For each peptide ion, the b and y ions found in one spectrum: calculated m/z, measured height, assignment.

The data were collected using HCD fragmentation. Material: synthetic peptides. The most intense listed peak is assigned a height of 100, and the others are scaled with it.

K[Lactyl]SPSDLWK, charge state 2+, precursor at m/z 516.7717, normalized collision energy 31
  832.420	22 "y7"
  745.388	100 "y6"
  700.351	2 "b6"
  648.335	9 "y5"
  587.267	1 "b5"
  561.303	6 "y4"
  446.276	9 "y3"
  385.208	7 "b3"
  373.198	20 "y6^2"
  333.192	25 "y2"
  324.671	1 "y5^2"
  288.155	34 "b2"
  147.113	20 "y1"

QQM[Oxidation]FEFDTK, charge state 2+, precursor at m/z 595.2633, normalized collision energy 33
  1061.461	1 "y8"
  933.402	15 "y7"
  786.367	31 "y6"
  639.298	24 "y5"
  510.256	34 "y4"
  467.205	2 "y7^2"
  404.160	2 "b3"
  363.187	19 "y3"
  257.124	8 "b2"
  248.160	100 "y2"
  147.113	27 "y1"

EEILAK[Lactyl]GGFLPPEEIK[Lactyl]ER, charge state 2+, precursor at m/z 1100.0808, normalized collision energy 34
  1714.901	11 "y14"
  1643.864	12 "y13"
  1443.748	39 "y12"
  1386.726	10 "y11"
  1329.705	10 "y10"
  1182.636	16 "y9"
  1069.552	100 "y8"
  972.500	7 "y7"
  746.404	8 "y5"
  617.362	13 "y4"
  372.177	17 "b3"
  259.092	32 "b2"
  175.119	41 "y1"

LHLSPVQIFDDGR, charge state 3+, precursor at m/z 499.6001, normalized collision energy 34
  888.530	5 "b8"
  850.405	15 "y7"
  775.446	28 "b7"
  722.347	67 "y6"
  647.388	35 "b6"
  609.263	100 "y5"
  548.319	26 "b5"
  462.194	42 "y4"
  451.266	73 "b4"
  425.706	1 "y7^2"
  388.227	2 "b7^2"
  364.234	27 "b3"
  347.167	52 "y3"
  324.197	3 "b6^2"
  305.135	6 "y5^2"
  274.663	11 "b5^2"
  251.150	39 "b2"
  232.140	69 "y2"
  226.137	2 "b4^2"
  175.119	13 "y1"

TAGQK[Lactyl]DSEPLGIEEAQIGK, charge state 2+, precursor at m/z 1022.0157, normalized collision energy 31
  1726.813	1 "b16"
  1685.859	13 "y15"
  1485.743	23 "y14"
  1398.675	2 "b13"
  1370.716	21 "y13"
  1283.684	19 "y12"
  1269.632	1 "b12"
  1154.642	100 "y11"
  1099.527	1 "b10"
  1057.589	4 "y10"
  986.443	1 "b9"
  944.505	32 "y9"
  889.390	18 "b8"
  887.483	10 "y8"
  843.433	3 "y15^2"
  774.399	31 "y7"
  760.347	6 "b7"
  699.841	1 "b13^2"
  673.315	16 "b6"
  645.357	13 "y6"
  635.320	1 "b12^2"
  558.288	15 "b5"
  516.314	10 "y5"
  445.277	14 "y4"
  358.172	19 "b4"
  317.218	20 "y3"
  230.114	5 "b3"
  204.134	27 "y2"
  173.092	17 "b2"
  147.113	6 "y1"

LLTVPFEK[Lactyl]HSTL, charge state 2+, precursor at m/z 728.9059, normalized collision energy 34
  1230.636	10 "y10"
  1129.589	8 "y9"
  1030.520	100 "y8"
  933.468	9 "y7"
  786.399	9 "y6"
  657.357	17 "y5"
  565.298	1 "y9^2"
  515.764	24 "y8^2"
  457.241	33 "y4"
  427.292	2 "b4"
  328.223	56 "b3"
  233.150	2 "y2"
  227.175	62 "b2"
  132.102	1 "y1"

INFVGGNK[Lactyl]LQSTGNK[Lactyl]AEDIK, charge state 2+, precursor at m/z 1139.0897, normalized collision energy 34
  1375.706	27 "y12"
  1134.564	40 "y10"
  946.484	29 "y8"
  575.304	29 "y5"
  375.203	50 "b3"
  260.197	17 "y2"
  228.134	100 "b2"
  147.113	36 "y1"

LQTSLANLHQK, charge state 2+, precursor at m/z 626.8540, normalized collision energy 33
  1011.558	100 "y9"
  910.510	38 "y8"
  823.478	26 "y7"
  710.394	50 "y6"
  639.357	21 "y5"
  525.314	7 "y4"
  412.230	35 "y3"
  343.198	12 "b3"
  275.171	20 "y2"
  242.150	64 "b2"
  147.113	17 "y1"

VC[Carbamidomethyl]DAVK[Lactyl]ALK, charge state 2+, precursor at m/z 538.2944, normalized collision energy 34
  816.483	100 "y7"
  701.456	39 "y6"
  630.419	17 "y5"
  531.350	42 "y4"
  331.234	16 "y3"
  260.197	24 "y2"
  147.113	53 "y1"

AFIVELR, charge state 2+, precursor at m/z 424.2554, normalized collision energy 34
  776.466	7 "y6"
  629.398	100 "y5"
  516.314	87 "y4"
  417.246	30 "y3"
  332.197	3 "b3"
  288.203	62 "y2"
  219.113	33 "b2"
  175.119	36 "y1"

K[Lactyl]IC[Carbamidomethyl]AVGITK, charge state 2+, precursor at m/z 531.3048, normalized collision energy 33
  701.365	9 "b6"
  588.372	69 "y6"
  517.334	56 "y5"
  418.266	100 "y4"
  361.245	16 "y3"
  314.207	64 "b2"
  248.160	94 "y2"
  147.113	44 "y1"

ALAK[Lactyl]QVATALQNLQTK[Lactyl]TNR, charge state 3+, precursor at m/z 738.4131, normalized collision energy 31
  1530.823	8 "y13"
  1174.617	14 "y9"
  1046.559	46 "y8"
  1039.615	7 "b10"
  932.516	60 "y7"
  926.531	7 "b9"
  819.432	100 "y6"
  754.446	11 "b7"
  691.373	65 "y5"
  683.409	24 "b6"
  590.326	24 "y4"
  584.340	21 "b5"
  456.282	17 "b4"
  428.250	48 "b8^2"
  410.220	4 "y6^2"
  390.210	64 "y3"
  292.674	15 "b5^2"
  289.162	4 "y2"
  256.166	13 "b3"
  185.128	40 "b2"